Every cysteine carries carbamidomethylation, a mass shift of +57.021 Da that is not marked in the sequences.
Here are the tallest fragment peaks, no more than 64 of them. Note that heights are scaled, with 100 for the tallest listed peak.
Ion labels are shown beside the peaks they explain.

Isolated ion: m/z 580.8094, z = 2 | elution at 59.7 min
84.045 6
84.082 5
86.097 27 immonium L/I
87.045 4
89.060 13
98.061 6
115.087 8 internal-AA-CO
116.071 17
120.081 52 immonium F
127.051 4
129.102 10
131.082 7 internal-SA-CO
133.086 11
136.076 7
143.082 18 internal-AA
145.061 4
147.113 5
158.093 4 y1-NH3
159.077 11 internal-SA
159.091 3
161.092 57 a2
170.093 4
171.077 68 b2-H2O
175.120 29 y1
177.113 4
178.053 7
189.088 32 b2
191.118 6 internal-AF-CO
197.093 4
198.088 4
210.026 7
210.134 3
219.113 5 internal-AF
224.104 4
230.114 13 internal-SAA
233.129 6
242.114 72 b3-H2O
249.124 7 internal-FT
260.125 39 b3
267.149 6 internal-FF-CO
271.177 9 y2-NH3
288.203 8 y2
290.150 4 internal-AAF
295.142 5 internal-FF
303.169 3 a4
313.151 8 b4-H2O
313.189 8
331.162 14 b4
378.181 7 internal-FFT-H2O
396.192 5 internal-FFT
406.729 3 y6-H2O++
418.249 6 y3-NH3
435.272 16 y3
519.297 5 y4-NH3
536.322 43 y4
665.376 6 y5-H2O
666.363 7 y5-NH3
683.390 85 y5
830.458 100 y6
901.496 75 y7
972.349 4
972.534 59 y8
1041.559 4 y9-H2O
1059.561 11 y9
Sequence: TSAAFFTFLR (confident, 99%)
Matched intensity: 86% | Backbone bonds with an ion: 9 of 9 | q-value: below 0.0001 | Organism: Gibberella zeae | Observed mass: 1159.604 Da | Order taken from the database: none

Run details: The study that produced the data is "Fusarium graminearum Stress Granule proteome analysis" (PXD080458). The sample was prepared from Fusarium graminearum. The study characterises heat shock-induced stress granule-like structures in the wheat pathogen Fusarium graminearum, using purification followed by RNA-seq and proteomics. Proteins in the stress granule-enriched fraction were compared with whole-cell lysate under heat shock to find putative stress granule components, such as the mRNA export factor FgYra1. Sample conditions: extract: stress granule-enriched fraction. The peptides result from digestion with trypsin. Measurements were performed with Q Exactive as the instrument.